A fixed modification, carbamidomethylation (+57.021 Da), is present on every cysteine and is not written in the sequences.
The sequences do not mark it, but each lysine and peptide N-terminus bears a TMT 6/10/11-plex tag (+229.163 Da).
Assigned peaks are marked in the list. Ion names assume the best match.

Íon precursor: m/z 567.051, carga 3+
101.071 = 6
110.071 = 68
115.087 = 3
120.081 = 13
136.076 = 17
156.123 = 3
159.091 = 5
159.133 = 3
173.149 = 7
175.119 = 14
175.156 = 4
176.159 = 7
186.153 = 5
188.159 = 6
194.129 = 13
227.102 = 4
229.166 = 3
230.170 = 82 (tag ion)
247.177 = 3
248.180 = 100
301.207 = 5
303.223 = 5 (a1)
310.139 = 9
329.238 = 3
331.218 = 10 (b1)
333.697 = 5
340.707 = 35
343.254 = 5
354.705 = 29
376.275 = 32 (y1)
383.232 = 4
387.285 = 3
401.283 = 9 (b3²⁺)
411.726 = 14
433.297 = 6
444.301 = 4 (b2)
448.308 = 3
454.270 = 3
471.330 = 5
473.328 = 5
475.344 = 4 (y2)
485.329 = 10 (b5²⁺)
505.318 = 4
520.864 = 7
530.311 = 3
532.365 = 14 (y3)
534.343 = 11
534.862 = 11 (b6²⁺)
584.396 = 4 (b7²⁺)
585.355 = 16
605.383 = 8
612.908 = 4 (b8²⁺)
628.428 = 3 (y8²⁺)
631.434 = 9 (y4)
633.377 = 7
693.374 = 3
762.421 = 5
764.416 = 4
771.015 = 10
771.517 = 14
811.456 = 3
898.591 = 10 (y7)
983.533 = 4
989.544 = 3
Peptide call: TIKPAVVGVK, tentative, 50%; or TLKPAVVGVK, tentative, 50%
The I/L forms fit the peaks equally well.
Precursor neutral mass: 1698.131 Da

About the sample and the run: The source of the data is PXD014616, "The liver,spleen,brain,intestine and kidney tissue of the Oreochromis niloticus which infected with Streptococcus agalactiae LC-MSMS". The sample analysed here came from Oreochromis niloticus niloticus. Sample conditions: fraction: 10. The digestion used trypsin. Acquisition: HCD on Q Exactive.